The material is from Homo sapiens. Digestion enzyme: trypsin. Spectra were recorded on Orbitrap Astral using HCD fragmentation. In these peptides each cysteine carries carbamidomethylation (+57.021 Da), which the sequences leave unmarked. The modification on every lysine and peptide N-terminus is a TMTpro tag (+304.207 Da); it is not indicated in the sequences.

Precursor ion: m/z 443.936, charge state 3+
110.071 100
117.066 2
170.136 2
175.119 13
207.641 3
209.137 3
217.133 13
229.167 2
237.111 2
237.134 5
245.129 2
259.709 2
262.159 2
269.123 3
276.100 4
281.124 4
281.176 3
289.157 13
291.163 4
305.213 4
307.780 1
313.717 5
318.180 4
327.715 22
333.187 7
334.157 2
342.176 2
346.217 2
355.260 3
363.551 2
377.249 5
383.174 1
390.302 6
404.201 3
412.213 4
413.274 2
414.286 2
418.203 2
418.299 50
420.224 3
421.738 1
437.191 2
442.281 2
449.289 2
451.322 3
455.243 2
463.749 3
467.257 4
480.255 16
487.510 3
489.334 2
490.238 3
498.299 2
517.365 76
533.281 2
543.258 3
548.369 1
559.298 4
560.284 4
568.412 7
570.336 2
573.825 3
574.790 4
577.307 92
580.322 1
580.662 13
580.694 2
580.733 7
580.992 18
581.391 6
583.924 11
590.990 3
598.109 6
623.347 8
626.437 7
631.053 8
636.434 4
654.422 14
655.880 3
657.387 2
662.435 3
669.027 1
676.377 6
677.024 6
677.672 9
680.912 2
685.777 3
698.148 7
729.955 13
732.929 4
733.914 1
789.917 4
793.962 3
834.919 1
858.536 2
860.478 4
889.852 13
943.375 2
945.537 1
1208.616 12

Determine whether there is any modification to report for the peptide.
No, none.

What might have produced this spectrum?
IVHVPFGTR, 0.99

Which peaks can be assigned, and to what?
175.119: y1, 333.187: y3, 480.255: y4, 577.307: y5, 289.157: y5(2+), 676.377: y6, 418.299: b1, 517.365: b2, 654.422: b3, 327.715: b3(2+), 377.249: b4(2+), 559.298: y5-H2O, 560.284: y5-NH3, 390.302: a1, 209.137: int(VH-CO), 217.133: int(PF-CO), 237.134: int(VH), 245.129: int(PF), 110.071: immonium H, 305.213: cleaved tag

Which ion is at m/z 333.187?
m/z 333.187: y3, the last 3 residues (GTR), charge 1+.